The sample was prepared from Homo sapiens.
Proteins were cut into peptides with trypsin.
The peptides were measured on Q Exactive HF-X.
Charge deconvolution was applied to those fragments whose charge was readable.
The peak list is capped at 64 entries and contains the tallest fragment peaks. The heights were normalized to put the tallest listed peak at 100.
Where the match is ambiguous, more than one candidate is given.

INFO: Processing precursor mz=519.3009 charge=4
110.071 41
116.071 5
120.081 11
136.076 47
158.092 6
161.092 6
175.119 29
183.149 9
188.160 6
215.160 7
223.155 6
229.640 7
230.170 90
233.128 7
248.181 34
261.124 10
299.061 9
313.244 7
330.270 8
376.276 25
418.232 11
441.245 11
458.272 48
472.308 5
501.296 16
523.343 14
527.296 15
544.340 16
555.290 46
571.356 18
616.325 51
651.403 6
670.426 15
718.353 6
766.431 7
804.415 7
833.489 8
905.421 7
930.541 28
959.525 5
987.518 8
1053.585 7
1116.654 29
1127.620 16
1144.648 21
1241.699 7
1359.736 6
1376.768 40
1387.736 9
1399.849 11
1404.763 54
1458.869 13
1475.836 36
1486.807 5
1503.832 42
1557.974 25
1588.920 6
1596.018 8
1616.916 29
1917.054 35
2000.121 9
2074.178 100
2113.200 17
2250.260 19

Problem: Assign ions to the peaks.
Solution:
imm(Y)	136.076
y1-NH3	158.092
y1	175.119
y4²⁺	229.640
whole tag	230.170
y4-NH3	441.245
y4	458.272
b2	501.296
y5	571.356
b3	616.325
y6	670.426
y7	833.489
y8	930.541
a6	1116.654
b6-NH3	1127.620
b6	1144.648
b7	1241.699
a8	1376.768
b8-NH3	1387.736
b8	1404.763
y11	1458.869
a9	1475.836
b9-NH3	1486.807
b9	1503.832
a10	1588.920
b10	1616.916
p	2074.178

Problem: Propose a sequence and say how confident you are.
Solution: [TMT6plex]-RDDNGK[TMT6plex]PYVLPSVR - near certain